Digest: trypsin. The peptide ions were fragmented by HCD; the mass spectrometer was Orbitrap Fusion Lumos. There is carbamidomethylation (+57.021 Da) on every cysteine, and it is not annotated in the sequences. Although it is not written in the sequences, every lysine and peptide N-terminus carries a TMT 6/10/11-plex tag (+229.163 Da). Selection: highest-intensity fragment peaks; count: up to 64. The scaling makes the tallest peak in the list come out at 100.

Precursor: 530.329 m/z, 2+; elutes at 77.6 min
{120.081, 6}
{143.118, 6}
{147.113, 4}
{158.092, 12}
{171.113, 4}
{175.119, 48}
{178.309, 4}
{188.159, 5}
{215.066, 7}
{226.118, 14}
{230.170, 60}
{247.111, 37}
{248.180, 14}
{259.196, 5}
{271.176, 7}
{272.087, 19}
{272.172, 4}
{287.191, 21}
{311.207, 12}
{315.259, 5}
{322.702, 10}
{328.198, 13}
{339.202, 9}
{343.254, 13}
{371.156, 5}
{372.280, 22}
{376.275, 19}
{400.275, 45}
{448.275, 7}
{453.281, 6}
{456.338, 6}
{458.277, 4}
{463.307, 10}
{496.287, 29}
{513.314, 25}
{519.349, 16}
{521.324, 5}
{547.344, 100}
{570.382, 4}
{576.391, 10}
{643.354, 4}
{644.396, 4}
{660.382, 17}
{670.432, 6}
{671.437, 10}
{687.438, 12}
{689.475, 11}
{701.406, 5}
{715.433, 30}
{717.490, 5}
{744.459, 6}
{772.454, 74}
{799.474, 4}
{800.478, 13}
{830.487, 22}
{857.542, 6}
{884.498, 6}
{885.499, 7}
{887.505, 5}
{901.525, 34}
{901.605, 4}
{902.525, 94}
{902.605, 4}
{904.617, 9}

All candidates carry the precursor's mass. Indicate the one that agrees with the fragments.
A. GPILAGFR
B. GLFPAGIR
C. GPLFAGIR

Answer: B

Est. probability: 0.99
Peak identities: 175.119 is y1; 513.314 is y5; 660.382 is y6; 287.191 is b1; 400.275 is b2; 547.344 is b3; 644.396 is b4; 715.433 is b5; 772.454 is b6; 158.092 is y1-NH3; 271.176 is y2-NH3; 328.198 is y3-NH3; 496.287 is y5-NH3; 643.354 is y6-NH3; 259.196 is a1; 372.280 is a2; 519.349 is a3; 687.438 is a5; 744.459 is a6; 521.324 is precursor-H2O^2+; 143.118 is internal-GI-CO; 171.113 is internal-GI; 226.118 is internal-PAG; 339.202 is internal-PAGI; 120.081 is immonium F; 230.170 is intact tag